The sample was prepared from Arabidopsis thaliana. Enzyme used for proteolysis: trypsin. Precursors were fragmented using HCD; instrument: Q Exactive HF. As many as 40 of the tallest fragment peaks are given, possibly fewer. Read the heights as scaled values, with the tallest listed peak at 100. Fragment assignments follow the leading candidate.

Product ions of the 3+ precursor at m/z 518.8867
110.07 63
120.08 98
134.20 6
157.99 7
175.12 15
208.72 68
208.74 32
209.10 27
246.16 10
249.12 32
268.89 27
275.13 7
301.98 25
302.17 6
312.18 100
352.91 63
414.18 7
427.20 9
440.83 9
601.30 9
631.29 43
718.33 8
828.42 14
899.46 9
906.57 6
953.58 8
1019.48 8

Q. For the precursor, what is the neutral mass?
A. 1553.638 Da. Working: subtract the proton mass 1.00728 from the m/z, then multiply by 3.

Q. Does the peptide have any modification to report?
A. None.

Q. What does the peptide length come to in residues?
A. A total of 13 residues.

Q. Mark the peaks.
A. y1 +R = 175.12; y2 +H = 312.18; y3 +D = 427.20; y5 +GF = 631.29; y6 +S = 718.33; b3 +FEH = 414.18; a2 = 249.12; internal-HH = 275.13; H immonium = 110.07; F immonium = 120.08

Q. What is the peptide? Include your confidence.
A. FEHHGNDSGFDHR
ID confidence: almost certain, 99%

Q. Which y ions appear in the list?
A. y1, y2, y3, y5 and y6.

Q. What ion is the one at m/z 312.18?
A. It is y2 at m/z 312.18: the last 2 residues (HR), charge 1+.

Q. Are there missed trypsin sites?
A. None.